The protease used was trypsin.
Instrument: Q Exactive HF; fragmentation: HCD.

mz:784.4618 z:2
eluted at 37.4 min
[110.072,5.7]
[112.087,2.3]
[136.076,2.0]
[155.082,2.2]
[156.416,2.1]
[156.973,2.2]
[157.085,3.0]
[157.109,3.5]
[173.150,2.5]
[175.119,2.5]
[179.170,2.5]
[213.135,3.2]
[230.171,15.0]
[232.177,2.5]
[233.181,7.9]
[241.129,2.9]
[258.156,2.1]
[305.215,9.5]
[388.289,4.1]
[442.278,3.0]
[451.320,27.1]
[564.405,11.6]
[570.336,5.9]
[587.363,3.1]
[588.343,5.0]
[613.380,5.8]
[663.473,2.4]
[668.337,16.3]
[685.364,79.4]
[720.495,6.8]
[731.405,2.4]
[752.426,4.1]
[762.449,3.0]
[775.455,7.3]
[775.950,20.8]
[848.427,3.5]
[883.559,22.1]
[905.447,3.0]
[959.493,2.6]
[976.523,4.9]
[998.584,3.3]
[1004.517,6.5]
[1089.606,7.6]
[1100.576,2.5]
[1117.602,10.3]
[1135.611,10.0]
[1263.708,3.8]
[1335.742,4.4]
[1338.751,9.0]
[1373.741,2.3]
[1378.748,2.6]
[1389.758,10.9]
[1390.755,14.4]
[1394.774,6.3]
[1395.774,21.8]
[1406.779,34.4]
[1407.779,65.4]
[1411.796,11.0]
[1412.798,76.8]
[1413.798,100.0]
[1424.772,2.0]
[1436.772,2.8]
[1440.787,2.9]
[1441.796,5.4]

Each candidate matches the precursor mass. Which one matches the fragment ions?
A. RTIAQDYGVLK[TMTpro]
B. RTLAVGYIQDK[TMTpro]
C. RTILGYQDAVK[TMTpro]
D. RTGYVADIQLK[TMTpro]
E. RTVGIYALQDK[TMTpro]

Candidate A.

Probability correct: 0.99
Annotated peaks: b6 (685.364), y1 (451.320), y5 (883.559), precursor-NH3²⁺ (775.950), b6-NH3 (668.337), y2 (564.405), b10 (1117.602), whole tag (305.215), a10 (1089.606), precursor-H2O²⁺ (775.455), y4 (720.495), b9 (1004.517), b5 (570.336), a9 (976.523), b7 (848.427), y6 (998.584), b4 (442.278), b8 (905.447), b2-NH3 (241.129), b10-NH3 (1100.576), y3 (663.473), Imm-R-NH3 (112.087), b2 (258.156), Imm-Y (136.076)